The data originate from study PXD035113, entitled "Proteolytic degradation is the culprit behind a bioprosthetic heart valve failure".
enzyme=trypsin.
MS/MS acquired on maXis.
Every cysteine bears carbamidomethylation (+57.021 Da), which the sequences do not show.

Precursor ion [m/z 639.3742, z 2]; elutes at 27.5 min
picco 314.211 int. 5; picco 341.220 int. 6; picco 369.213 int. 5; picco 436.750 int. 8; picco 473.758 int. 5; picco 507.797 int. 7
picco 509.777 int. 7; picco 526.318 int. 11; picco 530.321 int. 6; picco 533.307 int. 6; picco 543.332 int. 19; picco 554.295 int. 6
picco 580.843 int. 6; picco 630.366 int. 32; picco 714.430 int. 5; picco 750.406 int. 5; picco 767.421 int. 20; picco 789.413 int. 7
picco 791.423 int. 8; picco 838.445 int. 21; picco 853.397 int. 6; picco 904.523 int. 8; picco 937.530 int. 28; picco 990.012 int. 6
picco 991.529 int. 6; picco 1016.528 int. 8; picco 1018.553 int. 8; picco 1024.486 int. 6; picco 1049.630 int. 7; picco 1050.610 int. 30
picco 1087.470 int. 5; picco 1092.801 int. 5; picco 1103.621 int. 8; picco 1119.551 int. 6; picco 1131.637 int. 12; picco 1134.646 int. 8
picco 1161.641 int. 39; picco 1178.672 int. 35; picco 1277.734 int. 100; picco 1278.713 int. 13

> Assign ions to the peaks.
ion	m/z
y4	543.33
y5 +S	630.37
y6 +H	767.42
y8 +VA	937.53
y9 +L	1050.61
y10 +Q	1178.67
b3 +VQL	341.22
b9	1018.55
b9^2	509.78
b10 +L	1131.64
y10-NH3	1161.64

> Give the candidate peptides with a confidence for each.
1. VQLVAHSPWLK (0.99)

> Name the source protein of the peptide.
Complement C4-A (C4A, P0C0L4), residues 108 to 118; the same sequence is also encoded elsewhere (other genes: 1).